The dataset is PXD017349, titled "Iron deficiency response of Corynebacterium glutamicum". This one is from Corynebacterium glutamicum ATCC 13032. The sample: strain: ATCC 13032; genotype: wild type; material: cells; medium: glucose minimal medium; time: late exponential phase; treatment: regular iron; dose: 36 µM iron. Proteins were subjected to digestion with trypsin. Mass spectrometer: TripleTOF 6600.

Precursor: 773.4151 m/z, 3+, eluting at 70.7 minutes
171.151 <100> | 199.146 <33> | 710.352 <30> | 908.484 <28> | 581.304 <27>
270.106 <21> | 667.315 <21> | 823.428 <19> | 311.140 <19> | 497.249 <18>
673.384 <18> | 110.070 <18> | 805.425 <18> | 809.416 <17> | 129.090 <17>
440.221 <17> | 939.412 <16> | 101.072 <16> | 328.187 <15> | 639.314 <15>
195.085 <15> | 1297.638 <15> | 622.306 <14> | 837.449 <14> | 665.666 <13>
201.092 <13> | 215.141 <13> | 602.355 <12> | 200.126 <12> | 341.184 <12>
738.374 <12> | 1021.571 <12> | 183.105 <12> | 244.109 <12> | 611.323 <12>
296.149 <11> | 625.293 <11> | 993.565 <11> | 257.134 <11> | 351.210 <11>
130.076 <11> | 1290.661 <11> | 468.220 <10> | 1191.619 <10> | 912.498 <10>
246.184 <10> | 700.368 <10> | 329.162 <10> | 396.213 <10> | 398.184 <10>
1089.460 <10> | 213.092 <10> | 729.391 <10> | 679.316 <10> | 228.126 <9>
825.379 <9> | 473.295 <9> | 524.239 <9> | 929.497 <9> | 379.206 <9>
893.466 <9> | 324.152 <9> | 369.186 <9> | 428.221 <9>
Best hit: VVELTTGHALPDGVQQAENLVK 0.90
Modified residues: none | Molecular formula: C101H168N28O34 | Mass error: -1.9 ppm | Backbone bonds with an ion: 10 of 21 | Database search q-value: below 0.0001 | Protein: Acetyl-CoA carboxylase beta subunit (Cgl0831, H7C6C3) | Position in protein: 187-208 | Taxon: Corynebacterium glutamicum | Precursor neutral mass: 2317.223 Da | Residues the ladder does not order: L4-H8, P11-G13, E18-L20, V21-K22
Ions assigned:
171.151 <100> <a2> | 199.146 <33> <b2> | 710.352 <30> <unassigned> | 908.484 <28> <b9> | 581.304 <27> <unassigned>
270.106 <21> <unassigned> | 667.315 <21> <unassigned> | 823.428 <19> <b16++> | 311.140 <19> <unassigned> | 497.249 <18> <unassigned>
673.384 <18> <y6> | 110.070 <18> <immonium H> | 805.425 <18> <unassigned> | 809.416 <17> <unassigned> | 129.090 <17> <unassigned>
440.221 <17> <unassigned> | 939.412 <16> <unassigned> | 101.072 <16> <immonium Q> | 328.187 <15> <b3> | 639.314 <15> <unassigned>
195.085 <15> <unassigned> | 1297.638 <15> <unassigned> | 622.306 <14> <unassigned> | 837.449 <14> <b8> | 665.666 <13> <unassigned>
201.092 <13> <unassigned> | 215.141 <13> <unassigned> | 602.355 <12> <y5> | 200.126 <12> <unassigned> | 341.184 <12> <unassigned>
738.374 <12> <unassigned> | 1021.571 <12> <b10> | 183.105 <12> <unassigned> | 244.109 <12> <unassigned> | 611.323 <12> <unassigned>
296.149 <11> <unassigned> | 625.293 <11> <internal PDGVQQ> | 993.565 <11> <unassigned> | 257.134 <11> <unassigned> | 351.210 <11> <unassigned>
130.076 <11> <unassigned> | 1290.661 <11> <b13> | 468.220 <10> <unassigned> | 1191.619 <10> <unassigned> | 912.498 <10> <unassigned>
246.184 <10> <y2> | 700.368 <10> <unassigned> | 329.162 <10> <unassigned> | 396.213 <10> <unassigned> | 398.184 <10> <unassigned>
1089.460 <10> <unassigned> | 213.092 <10> <unassigned> | 729.391 <10> <unassigned> | 679.316 <10> <unassigned> | 228.126 <9> <unassigned>
825.379 <9> <unassigned> | 473.295 <9> <unassigned> | 524.239 <9> <unassigned> | 929.497 <9> <y8> | 379.206 <9> <unassigned>
893.466 <9> <unassigned> | 324.152 <9> <unassigned> | 369.186 <9> <unassigned> | 428.221 <9> <unassigned>